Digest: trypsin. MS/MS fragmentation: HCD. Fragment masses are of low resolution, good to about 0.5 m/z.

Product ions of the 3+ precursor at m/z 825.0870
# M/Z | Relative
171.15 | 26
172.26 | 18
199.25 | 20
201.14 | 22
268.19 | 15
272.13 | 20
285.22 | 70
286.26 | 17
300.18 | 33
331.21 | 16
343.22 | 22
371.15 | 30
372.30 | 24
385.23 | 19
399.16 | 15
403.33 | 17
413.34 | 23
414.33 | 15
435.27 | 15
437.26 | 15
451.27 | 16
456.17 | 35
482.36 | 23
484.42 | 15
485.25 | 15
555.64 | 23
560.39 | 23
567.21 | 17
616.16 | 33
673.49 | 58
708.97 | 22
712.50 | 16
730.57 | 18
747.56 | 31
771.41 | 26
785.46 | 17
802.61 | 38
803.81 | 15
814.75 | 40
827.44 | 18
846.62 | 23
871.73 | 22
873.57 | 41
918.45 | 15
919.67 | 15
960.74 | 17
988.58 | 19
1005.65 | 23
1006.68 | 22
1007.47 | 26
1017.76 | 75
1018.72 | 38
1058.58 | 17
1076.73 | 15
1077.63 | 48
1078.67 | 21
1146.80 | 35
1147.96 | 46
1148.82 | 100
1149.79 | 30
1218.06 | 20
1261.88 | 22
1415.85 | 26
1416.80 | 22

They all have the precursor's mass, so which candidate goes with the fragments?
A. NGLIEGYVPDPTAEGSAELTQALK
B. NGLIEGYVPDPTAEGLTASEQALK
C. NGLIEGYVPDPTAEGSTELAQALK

Option A.

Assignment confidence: 99%
Peak labels: 268.19 [b3-NH3], 285.22 [b3], 331.21 [y3], 560.39 [y5], 673.49 [y6], 747.56 [b7], 802.61 [y7], 814.75 [y16 2+], 846.62 [b8], 873.57 [y8], 960.74 [y9], 1017.76 [y10], 1018.72 [y10 isotope], 1058.58 [b10], 1146.80 [y11], 1415.85 [y14], 1416.80 [y14 isotope]